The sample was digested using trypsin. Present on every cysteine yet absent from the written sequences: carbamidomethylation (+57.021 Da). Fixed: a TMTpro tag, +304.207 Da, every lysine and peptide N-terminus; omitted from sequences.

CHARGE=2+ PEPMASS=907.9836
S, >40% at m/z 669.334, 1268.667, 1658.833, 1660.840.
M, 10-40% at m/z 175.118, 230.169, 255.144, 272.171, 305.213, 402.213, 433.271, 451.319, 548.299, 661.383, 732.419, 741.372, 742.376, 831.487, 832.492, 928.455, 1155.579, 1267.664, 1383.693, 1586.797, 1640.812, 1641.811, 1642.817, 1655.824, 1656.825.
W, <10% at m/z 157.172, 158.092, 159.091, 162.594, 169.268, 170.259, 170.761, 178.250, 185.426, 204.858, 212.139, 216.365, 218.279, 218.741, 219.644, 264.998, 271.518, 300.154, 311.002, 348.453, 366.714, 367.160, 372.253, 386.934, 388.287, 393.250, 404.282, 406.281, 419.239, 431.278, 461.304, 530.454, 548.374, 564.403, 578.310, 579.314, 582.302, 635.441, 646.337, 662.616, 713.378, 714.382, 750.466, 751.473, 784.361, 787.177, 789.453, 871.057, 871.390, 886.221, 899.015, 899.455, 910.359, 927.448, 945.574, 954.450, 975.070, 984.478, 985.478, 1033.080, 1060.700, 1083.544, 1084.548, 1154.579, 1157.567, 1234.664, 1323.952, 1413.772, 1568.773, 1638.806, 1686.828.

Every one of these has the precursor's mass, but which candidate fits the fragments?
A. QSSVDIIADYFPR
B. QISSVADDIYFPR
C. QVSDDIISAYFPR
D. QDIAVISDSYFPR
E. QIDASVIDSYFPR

The answer is D, QDIAVISDSYFPR. Count of matched b and y ions: 5 for A, 5 for B, 5 for C, 16 for D and 11 for E.

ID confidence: 99%
Peak identities: 158.092 (y1-NH3), 175.118 (y1), 255.144 (y2-NH3), 272.171 (y2), 300.154 (internal DIA), 305.213 (cleaved tag), 402.213 (y3-NH3), 419.239 (y3), 433.271 (b1), 548.299 (b2), 582.302 (y4), 661.383 (b3), 669.334 (y5), 732.419 (b4), 784.361 (y6), 831.487 (b5), 871.390 (y7), 984.478 (y8), 1083.544 (y9), 1154.579 (y10), 1267.664 (y11)